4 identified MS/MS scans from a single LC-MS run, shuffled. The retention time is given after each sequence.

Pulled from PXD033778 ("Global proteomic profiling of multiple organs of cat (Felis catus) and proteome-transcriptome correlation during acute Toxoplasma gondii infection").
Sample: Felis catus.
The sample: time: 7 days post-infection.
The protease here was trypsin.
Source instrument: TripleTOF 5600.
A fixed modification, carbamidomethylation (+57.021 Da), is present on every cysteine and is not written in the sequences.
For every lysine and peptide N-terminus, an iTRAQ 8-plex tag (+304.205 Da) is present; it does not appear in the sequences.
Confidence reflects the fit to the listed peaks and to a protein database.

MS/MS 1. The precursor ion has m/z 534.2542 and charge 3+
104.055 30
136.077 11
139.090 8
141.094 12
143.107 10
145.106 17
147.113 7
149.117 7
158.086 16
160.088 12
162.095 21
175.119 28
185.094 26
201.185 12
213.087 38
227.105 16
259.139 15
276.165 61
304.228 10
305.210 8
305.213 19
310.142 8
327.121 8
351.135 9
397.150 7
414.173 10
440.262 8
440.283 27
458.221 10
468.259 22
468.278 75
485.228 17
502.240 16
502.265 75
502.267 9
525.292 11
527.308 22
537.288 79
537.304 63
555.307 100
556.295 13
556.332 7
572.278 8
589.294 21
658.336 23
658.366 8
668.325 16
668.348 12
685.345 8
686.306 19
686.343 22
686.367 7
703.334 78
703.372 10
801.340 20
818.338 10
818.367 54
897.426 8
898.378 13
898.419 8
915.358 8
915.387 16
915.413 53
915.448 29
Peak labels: {"y1 +R": 175.119, "y2 +T": 276.165, "y4 +PE": 502.265, "y5 +S": 589.294, "y6 +N": 703.334, "y7 +D": 818.367, "y8 +P": 915.413, "y8^2+": 458.221, "b1 +Y": 468.278, "b2 +S": 555.307, "b3 +M": 686.343, "b5 +PD": 898.419, "y2-NH3": 259.139, "y4-NH3": 485.228, "y5-NH3": 572.278, "y6-NH3": 686.306, "y7-NH3": 801.340, "y8-NH3": 898.378, "b2-H2O": 537.304, "b3-H2O": 668.348, "a1": 440.283, "a2": 527.308, "a3": 658.366, "internal SP": 185.094, "internal PD": 213.087, "internal PE": 227.105, "Imm-M": 104.055, "Imm-Y": 136.077, "whole tag": 305.213}
Leading candidate: YSMPDNSPETR
Certainty: confident, 99%
RT: 19.6 min

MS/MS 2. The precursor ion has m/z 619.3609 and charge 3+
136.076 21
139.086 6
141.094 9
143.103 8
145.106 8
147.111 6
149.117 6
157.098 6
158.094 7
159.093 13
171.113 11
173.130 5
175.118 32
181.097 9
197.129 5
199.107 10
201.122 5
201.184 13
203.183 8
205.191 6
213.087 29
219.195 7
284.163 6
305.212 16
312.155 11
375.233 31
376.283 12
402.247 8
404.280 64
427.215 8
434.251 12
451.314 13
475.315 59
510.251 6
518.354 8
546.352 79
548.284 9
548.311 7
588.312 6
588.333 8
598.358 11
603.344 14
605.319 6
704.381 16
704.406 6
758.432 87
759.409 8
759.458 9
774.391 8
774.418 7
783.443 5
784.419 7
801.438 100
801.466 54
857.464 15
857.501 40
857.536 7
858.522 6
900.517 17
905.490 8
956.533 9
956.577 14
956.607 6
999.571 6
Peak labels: {"y1 +R": 175.118, "y3 +TV": 375.233, "y5 +LD": 603.344, "y6 +T": 704.406, "y7 +P": 801.438, "y8 +V": 900.517, "y9 +V": 999.571, "b1 +V": 404.280, "b2 +A": 475.315, "b3 +A": 546.352, "b5 +PD": 758.432, "b6 +V": 857.501, "b7 +V": 956.577, "y1-NH3": 158.094, "y7-H2O": 783.443, "y7-NH3": 784.419, "a1": 376.283, "a3": 518.354, "internal PT-CO": 171.113, "internal PT-H2O": 181.097, "internal VP": 197.129, "internal PT": 199.107, "internal TV": 201.122, "internal PD": 213.087, "internal PDV": 312.155, "internal PTLD": 427.215, "whole tag": 305.212}
Leading candidate: VAAPDVVVPTLDTVR
Certainty: confident, 99%
RT: 37.1 min

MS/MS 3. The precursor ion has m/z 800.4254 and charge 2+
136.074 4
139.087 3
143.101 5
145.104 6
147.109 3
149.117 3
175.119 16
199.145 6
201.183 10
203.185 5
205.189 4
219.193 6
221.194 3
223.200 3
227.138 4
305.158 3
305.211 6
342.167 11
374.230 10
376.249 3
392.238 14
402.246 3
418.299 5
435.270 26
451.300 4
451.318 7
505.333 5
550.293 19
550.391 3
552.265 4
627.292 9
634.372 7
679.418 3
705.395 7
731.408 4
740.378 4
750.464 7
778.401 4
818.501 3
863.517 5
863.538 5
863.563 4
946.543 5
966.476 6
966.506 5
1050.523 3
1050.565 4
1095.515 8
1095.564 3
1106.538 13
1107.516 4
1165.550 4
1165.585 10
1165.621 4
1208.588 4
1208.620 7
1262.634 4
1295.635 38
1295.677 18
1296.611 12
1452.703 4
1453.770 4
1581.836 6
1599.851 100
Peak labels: {"y1 +R": 175.119, "y3 +LF": 435.270, "y4 +D": 550.293, "y6 +LD": 778.401, "y8 +ST": 966.476, "y9 +E": 1095.515, "y10 +I": 1208.620, "b1 +S": 392.238, "b2 +I": 505.333, "b3 +E": 634.372, "b7": 1050.565, "b8 +D": 1165.585, "y2-NH3": 305.158, "precursor": 1599.851, "whole tag": 305.211}
Leading candidate: SIESTLDDLFR
Certainty: confident, 99%
RT: 50.5 min

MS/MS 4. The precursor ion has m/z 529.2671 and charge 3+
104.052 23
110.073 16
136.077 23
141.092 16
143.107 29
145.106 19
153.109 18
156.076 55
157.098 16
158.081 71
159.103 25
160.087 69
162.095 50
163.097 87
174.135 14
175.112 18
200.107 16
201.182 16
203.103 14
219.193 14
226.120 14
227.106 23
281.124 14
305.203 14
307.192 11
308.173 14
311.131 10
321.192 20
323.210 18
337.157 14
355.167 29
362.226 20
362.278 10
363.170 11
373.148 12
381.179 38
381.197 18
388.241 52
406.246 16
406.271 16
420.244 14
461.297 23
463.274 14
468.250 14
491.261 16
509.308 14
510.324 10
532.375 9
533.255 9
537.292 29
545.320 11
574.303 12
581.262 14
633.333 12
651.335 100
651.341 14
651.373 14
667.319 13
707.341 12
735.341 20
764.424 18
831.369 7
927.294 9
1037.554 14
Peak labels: {"y1 +H": 156.076, "y6": 735.341, "b3 +TMN": 651.341, "b4 +I": 764.424, "y5-NH3^2+": 311.131, "b3-H2O": 633.333, "a2": 509.308, "Imm-M": 104.052}
Leading candidate: TMNISPEQPQH
Certainty: confident, 99%
RT: 20.9 min